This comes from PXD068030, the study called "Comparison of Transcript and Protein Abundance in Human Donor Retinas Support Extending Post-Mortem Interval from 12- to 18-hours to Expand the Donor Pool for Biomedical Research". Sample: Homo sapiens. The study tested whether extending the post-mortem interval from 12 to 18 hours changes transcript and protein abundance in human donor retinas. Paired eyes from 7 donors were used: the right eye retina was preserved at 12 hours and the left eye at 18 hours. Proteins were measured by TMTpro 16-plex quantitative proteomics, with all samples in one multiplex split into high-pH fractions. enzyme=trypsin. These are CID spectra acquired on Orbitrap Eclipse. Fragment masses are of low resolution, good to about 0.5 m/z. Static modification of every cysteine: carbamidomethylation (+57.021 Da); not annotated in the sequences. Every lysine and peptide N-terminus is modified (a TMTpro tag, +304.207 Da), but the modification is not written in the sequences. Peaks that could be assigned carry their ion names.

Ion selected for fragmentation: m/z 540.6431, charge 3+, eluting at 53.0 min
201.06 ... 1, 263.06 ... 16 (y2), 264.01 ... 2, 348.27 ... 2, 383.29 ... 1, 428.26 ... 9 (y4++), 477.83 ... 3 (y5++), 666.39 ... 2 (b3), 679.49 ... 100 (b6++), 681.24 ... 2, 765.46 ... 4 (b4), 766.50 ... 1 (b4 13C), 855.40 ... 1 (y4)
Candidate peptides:
1. YVVVCKPM(+15.99)	0.98
PTMs: oxidation on M8
Theoretical neutral mass: 1618.9072 Da
Residues the ladder does not order: Y1-V3, C5-K6, P7-M8